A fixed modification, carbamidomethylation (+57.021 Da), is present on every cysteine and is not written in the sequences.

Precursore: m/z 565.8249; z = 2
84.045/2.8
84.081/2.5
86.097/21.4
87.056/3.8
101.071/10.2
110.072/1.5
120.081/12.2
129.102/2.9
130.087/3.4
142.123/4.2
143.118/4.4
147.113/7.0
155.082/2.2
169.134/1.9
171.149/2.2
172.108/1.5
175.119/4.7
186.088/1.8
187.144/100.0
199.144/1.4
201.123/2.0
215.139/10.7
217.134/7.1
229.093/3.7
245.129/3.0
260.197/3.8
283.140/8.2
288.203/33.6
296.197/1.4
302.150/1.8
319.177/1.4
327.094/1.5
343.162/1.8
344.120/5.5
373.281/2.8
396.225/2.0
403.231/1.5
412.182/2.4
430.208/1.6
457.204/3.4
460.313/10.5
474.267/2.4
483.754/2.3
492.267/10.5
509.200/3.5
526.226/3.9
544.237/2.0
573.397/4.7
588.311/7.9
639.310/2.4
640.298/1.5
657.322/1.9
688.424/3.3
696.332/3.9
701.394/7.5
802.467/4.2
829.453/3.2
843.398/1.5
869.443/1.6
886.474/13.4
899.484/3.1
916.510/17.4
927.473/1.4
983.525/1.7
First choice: TINNDISLIK - confident, 99%
Modifications: none
Intensity explained: 54%
Protein: chymotrypsin (LOC127351038, A0A8C4HM90)
Position in protein: 117-126
Order not fixed by the main ion series: T1-I2
Ion assignments:
84.08: K-NH3 immonium
86.10: L/I immonium
87.06: N immonium
129.10: y1-H2O
130.09: y1-NH3
147.11: y1
187.14: a2
201.12: internal IS
215.14: b2
229.09: internal NN
260.20: y2
343.16: internal NDI
344.12: internal NND
373.28: y3
457.20: internal INND
460.31: y4
573.40: y5
688.42: y6
802.47: y7
899.48: y8-NH3
916.51: y8
Probable second peptide in the scan: FPGQLNADLR, 2+, precursor 565.80. Ions: y1 175.12, b2 245.13, y2 288.20, b3 302.15, y3 403.23, b4 430.21, y4 474.27, y5 588.31, y6 701.39, y7 829.45, b8 843.40, y8 886.47, y9 983.53

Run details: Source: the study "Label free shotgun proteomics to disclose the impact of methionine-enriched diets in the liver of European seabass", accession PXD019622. Sampled organism(s): Dicentrarchus labrax. Recorded for this sample: material: liver; time: 85 days of feeding. For digestion, trypsin was used. The instrument was Q Exactive.